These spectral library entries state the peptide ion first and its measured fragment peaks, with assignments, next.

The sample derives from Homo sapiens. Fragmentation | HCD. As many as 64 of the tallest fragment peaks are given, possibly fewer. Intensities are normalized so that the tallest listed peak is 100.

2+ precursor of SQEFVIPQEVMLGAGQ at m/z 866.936
<pre>
120.08, 41 (immonium F)
129.07, 16 (y1-H2O)
130.05, 50 (y1-NH3)
147.08, 71 (y1)
159.09, 36
170.04, 46
175.12, 26
181.06, 31
185.17, 17
187.07, 58 (y2-NH3)
198.09, 24 (b2-H2O)
199.07, 21 (b2-NH3)
204.10, 100 (y2)
216.10, 96 (b2)
217.14, 19
219.15, 9 (internal FV-CO)
226.12, 50 (internal PQ)
231.11, 18
240.10, 10
241.08, 9
247.14, 20 (internal FV)
249.12, 23 (internal EF-CO)
258.11, 25 (y3-NH3)
259.11, 8 (internal EF-H2O)
272.17, 31
275.14, 10 (y3)
277.12, 43 (internal EF)
297.12, 27
302.15, 11 (internal MLG)
327.13, 18 (b3-H2O)
330.18, 16
332.16, 31 (y4)
345.14, 67 (b3)
354.22, 9
355.16, 65 (internal PQE)
358.18, 33 (internal EFV-H2O)
376.19, 40 (internal EFV)
388.15, 19
405.18, 19 (internal QEF)
445.24, 28 (y5)
454.23, 44 (internal PQEV)
457.17, 16
459.23, 19
474.20, 35 (b4-H2O)
475.19, 21
492.21, 37 (b4)
546.26, 22
573.27, 26 (b5-H2O)
574.26, 19 (b5-NH3)
576.29, 19 (y6)
585.27, 24 (internal PQEVM)
591.28, 46 (b5)
659.34, 9
668.34, 9
669.34, 10
670.36, 9
678.35, 8
698.36, 28 (internal PQEVML)
704.37, 23 (b6)
769.40, 27
826.41, 20
983.53, 18
984.53, 19
1029.49, 40
</pre>
ID confidence: 0.99

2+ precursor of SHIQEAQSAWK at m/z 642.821
<pre>
110.07, 7 (immonium H)
122.07, 3
129.10, 4 (y1-H2O)
130.09, 5 (y1-NH3)
132.08, 2
147.11, 5 (y1)
150.07, 2
152.08, 5
159.09, 12 (immonium W)
166.06, 4
167.09, 5
170.06, 2
179.09, 8
180.08, 2
187.09, 2
190.06, 2
195.09, 9
197.10, 7 (a2)
198.09, 2
200.10, 2 (internal AQ)
207.09, 8 (b2-H2O)
208.07, 16
223.16, 3 (internal HI-CO)
225.10, 100 (b2)
242.15, 2 (internal IQ)
251.15, 2 (internal HI)
258.11, 2 (internal QE)
274.17, 2
288.17, 3
298.16, 3
311.14, 2 (internal QEA-H2O)
315.18, 2 (y2-H2O)
316.17, 3 (y2-NH3)
320.17, 8 (b3-H2O)
329.15, 4 (internal QEA)
333.19, 12 (y2)
338.18, 29 (b3)
404.23, 4 (y3)
407.21, 2
440.18, 3
466.24, 4 (b4)
487.22, 2
491.26, 9 (y4)
580.24, 3
595.29, 4 (b5)
599.31, 4 (y10²⁺)
602.30, 2 (y5-NH3)
616.29, 2
619.33, 3 (y5)
666.33, 4 (b6)
690.36, 11 (y6)
784.34, 2
794.38, 3 (b7)
801.39, 3 (y7-H2O)
819.40, 10 (y7)
881.41, 2 (b8)
914.44, 1
929.45, 5 (y8-H2O)
930.44, 14 (y8-NH3)
934.44, 4 (b9-H2O)
947.46, 13 (y8)
952.45, 3 (b9)
1042.54, 2 (y9-H2O)
1060.55, 25 (y9)
</pre>
ID confidence: 0.99

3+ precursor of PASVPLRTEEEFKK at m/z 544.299
<pre>
110.07, 14
120.08, 25 (immonium F)
127.09, 7
129.10, 61 (y1-H2O)
130.09, 14 (y1-NH3)
136.08, 18
141.10, 39 (a2)
147.11, 21 (y1)
155.08, 8
159.08, 6
159.11, 6
169.10, 27 (b2)
175.12, 8
185.16, 12
186.09, 7
233.13, 6
233.16, 8
238.12, 10 (b3-H2O)
244.16, 7
255.14, 10
256.13, 15 (b3)
266.12, 6
272.17, 12
275.21, 11 (y2)
276.17, 8
327.20, 7
333.19, 16
337.19, 8 (b4-H2O)
385.19, 9
400.26, 6
402.21, 100
422.27, 7 (y3)
430.21, 30
466.90, 11
471.30, 10
538.30, 10 (precursor-H2O³⁺)
540.78, 8 (b10²⁺)
556.25, 8
569.29, 23
569.79, 31
618.38, 9
630.35, 7
638.85, 35 (y10²⁺)
650.82, 9
651.33, 24
688.39, 7 (y11²⁺)
689.36, 8
714.31, 16
728.36, 6
731.90, 59 (y12²⁺)
758.40, 6
761.91, 6
767.42, 51 (y13²⁺)
781.44, 7
807.40, 12
829.39, 16
846.38, 6
855.42, 11
1002.49, 10
1041.51, 6
1112.56, 8
1130.58, 14
1188.58, 7
1259.64, 7
</pre>
ID confidence: 0.99

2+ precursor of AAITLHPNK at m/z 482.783
<pre>
110.07, 15 (immonium H)
111.04, 2
115.09, 31 (a2)
120.08, 7
126.59, 2
129.10, 19 (y1-H2O)
130.09, 7 (y1-NH3)
136.08, 14
142.12, 4
143.08, 25 (b2)
147.11, 6 (y1)
157.13, 6 (internal AI-CO)
175.12, 7
185.13, 4 (internal AI)
187.14, 6 (internal IT-CO)
197.13, 3 (internal IT-H2O)
201.12, 3
205.86, 2
211.15, 13
212.10, 8 (internal PN)
215.14, 18 (internal IT)
235.12, 4 (internal HP)
235.14, 15
251.15, 13 (internal LH)
253.14, 51
256.17, 17 (b3)
261.16, 7 (y2)
263.14, 5
268.17, 4
272.12, 3
301.34, 3
331.15, 4
339.20, 20 (b4-H2O)
340.20, 8 (y3-H2O)
341.18, 5 (y3-NH3)
352.20, 18 (internal TLH)
357.22, 18 (b4)
358.21, 90 (y3)
363.20, 5
389.81, 6
407.82, 7
411.75, 6 (y7²⁺)
425.83, 5
437.96, 11
445.80, 22
461.25, 5
463.81, 61
465.28, 7 (internal ITLH)
477.26, 21 (y4-H2O)
489.26, 14
495.27, 25 (y4)
510.27, 19
560.30, 6
574.34, 5
581.31, 17
607.36, 16 (b6)
608.36, 32 (y5)
692.39, 5
703.38, 18
709.40, 100 (y6)
796.40, 6
822.49, 42 (y7)
853.42, 6
</pre>
ID confidence: 0.99